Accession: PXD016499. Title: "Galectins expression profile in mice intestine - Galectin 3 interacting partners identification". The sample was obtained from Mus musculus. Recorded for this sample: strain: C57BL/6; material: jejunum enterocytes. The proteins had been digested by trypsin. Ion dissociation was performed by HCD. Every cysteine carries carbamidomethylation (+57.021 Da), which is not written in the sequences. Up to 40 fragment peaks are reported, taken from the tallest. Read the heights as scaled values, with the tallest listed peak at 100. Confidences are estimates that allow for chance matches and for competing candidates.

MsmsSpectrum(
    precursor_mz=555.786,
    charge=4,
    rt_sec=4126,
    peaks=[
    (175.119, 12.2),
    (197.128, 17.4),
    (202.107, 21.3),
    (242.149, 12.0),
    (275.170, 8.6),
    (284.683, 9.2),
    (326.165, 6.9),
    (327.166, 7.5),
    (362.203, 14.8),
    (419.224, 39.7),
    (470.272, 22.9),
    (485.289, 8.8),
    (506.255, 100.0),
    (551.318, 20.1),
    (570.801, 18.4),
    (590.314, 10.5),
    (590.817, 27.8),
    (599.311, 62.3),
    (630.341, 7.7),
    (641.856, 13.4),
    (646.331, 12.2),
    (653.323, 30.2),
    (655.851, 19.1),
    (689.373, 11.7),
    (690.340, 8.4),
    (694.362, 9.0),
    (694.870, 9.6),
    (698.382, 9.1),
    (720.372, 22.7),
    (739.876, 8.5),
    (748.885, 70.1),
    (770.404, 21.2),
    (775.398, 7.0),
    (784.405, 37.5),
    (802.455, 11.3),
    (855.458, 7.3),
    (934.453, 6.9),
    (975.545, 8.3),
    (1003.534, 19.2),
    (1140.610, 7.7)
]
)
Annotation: 275.170 = y3 +GAK, 362.203 = y4 +S, 419.224 = y5 +G, 653.323 = y7 +FS, 327.166 = y7^2, 506.255 = b3 +WRY, 690.340 = b5 +PS, 1003.534 = b8 +LSL, 570.801 = b9^2 +H, 599.311 = b10^2 +G, 655.851 = b11^2 +I, 720.372 = b12^2 +E, 748.885 = b13^2 +G, 784.405 = b14^2 +A, 326.165 = b2-NH3, 739.876 = b13-H2O^2, 775.398 = b14-H2O^2, 975.545 = a8
Top candidate: WRYPSLSLHGIEGAFSGSGAK
Conf.: near certain
Calculated monoisotopic mass: 2219.1124 Da | Explained intensity: 63% | Bond coverage: 12 of 20 | Organism: Mus musculus | Measured neutral mass: 2219.115 Da | Stretches of unproven order: W1-Y3, P4-S5, L6-L8, F15-S16, G19-K21